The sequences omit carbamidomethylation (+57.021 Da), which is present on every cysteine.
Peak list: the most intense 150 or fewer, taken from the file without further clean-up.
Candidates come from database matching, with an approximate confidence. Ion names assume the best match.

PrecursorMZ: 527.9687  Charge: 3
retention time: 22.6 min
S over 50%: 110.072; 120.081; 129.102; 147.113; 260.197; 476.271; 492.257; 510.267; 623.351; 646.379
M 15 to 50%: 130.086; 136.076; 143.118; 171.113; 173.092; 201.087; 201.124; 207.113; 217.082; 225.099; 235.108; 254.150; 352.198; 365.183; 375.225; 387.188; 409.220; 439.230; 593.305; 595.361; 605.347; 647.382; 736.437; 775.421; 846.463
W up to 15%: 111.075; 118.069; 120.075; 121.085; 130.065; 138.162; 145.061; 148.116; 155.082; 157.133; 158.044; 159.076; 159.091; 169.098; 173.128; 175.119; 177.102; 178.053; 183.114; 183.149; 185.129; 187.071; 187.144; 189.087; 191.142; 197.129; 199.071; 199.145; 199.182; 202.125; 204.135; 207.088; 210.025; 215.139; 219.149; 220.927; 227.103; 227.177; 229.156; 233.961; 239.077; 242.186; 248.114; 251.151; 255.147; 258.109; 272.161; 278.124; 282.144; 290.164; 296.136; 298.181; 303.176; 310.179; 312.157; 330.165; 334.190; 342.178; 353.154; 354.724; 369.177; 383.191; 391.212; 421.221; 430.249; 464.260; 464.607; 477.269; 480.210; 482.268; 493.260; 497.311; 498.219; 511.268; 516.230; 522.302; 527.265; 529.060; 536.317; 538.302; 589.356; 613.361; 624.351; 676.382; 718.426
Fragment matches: 110.072 imm(H) | 111.075 imm(H) isotope | 129.102 y1-18 | 130.086 y1-17 | 143.118 internal-GI-28 | 147.113 y1 | 148.116 y1 isotope | 157.133 internal-AL-28 | 159.076 internal-SA | 171.113 internal-GI | 173.092 internal-AE-28 | 185.129 internal-AL | 187.071 internal-EG | 187.144 a2 | 189.087 internal-TD-28 | 197.129 b2-18 | 199.071 internal-TD-18 | 199.182 internal-LL-28 | 201.087 internal-AE | 207.088 internal-HS-18 | 215.139 b2 | 217.082 internal-TD | 225.099 internal-HS | 227.177 internal-LL | 242.186 y2-18 | 251.151 internal-LH | 254.150 internal-SAL-18 | 258.109 internal-AEG | 260.197 y2 | 272.161 internal-SAL | 278.124 internal-HSA-18 | 296.136 internal-HSA | 303.176 b6-18^2+ | 312.157 internal-ITD-18 | 330.165 internal-ITD | 334.190 b3-18 | 352.198 b3 | 375.225 y3 | 387.188 internal-GITD | 409.220 internal-LHSA | 421.221 b4-18 | 439.230 b4 | 476.271 y4 | 492.257 b5-18 | 493.260 b5-18 isotope | 510.267 b5 | 511.268 b5 isotope | 589.356 y5 | 595.361 a6 | 605.347 b6-18 | 623.351 b6 | 624.351 b6 isotope | 646.379 y6 | 647.382 y6 isotope | 718.426 b7-18 | 736.437 b7 | 775.421 y7 | 846.463 y8
Shortlist:
#1 TLHSALLAEGITDIK (0.99)
Modified residues: none; Elemental formula: C70H120N18O23; Matched intensity: 71%; Bond coverage: 13 of 14; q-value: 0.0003; Source protein: glucan endo-1,3-beta-D-glucosidase (LOC100793715, K7MVE5); Precursor neutral mass: 1580.884 Da; Order not shown by the fragments: T1-L2

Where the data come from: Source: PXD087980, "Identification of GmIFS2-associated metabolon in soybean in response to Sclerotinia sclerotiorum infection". The sample was obtained from Glycine max. Sample details: strain: Williams 82; material: stem; genotype: GmIFS2-YFP transgenic; treatment: Sclerotinia sclerotiorum infection; extract: anti-GFP co-immunoprecipitation. The protease used was trypsin. MS instrument: Q Exactive.